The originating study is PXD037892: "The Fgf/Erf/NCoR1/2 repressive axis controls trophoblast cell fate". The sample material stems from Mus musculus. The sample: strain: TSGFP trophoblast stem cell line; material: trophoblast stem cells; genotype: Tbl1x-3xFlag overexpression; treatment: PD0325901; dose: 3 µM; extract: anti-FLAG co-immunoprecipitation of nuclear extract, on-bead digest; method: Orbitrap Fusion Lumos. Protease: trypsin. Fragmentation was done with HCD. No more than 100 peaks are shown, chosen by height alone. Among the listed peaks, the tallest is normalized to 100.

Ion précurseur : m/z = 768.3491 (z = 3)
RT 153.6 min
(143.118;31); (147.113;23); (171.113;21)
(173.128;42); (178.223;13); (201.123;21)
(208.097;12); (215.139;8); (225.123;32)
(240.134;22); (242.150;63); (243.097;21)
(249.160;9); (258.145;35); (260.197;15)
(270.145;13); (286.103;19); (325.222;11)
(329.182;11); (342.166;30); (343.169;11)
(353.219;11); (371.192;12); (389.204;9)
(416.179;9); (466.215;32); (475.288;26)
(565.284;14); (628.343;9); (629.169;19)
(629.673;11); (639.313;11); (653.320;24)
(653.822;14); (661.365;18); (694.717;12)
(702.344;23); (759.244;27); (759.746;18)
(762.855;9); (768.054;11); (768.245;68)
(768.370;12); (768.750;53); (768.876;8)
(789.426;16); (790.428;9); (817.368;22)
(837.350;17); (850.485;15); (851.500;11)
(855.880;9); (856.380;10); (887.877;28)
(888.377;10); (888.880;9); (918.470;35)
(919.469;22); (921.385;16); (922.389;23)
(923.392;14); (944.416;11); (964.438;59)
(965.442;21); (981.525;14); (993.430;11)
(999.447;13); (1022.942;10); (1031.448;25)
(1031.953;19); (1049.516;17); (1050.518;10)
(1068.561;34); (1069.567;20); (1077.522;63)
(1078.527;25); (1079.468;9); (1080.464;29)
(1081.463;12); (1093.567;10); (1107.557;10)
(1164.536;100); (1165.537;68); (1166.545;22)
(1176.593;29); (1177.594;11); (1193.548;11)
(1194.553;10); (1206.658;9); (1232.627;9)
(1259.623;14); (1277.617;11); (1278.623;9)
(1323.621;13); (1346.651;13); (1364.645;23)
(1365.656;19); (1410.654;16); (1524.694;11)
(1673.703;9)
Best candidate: LQSSLTC(mmts)NSM(ox)VLFDHVGC(mmts)LK (confident, 99%)
Mods: methylthio (MMTS) blocking on C7, oxidation on M10 and methylthio (MMTS) blocking on C18 | Monoisotopic mass: 2302.0288 Da | Source protein: DNA topoisomerase 2-alpha (Top2a, Q01320) | Organism: Mus musculus
Fragment ions: 147.113: y1; 225.123: b2-NH3; 242.150: b2; 260.197: y2; 329.182: b3; 389.204: internal-SSLT; 466.215: y4; 565.284: y5; 702.344: y6; 762.855: y13++; 817.368: y7; 837.350: y14++; 855.880: y15-CH4SO++; 856.380: y15-CH4SO++ M+1; 887.877: y15++; 888.377: y15++ M+1; 888.880: y15++ M+2; 944.416: y16++; 964.438: y8; 965.442: y8 M+1; 999.447: y18-CH4SO++; 1022.942: y18-NH3++; 1031.448: y18++; 1031.953: y18++ M+1; 1077.522: y9; 1078.527: y9 M+1; 1176.593: y10; 1177.594: y10 M+1; 1259.623: y11-CH4SO; 1323.621: y11; 1346.651: y12-CH4SO; 1410.654: y12; 1524.694: y13; 1673.703: y14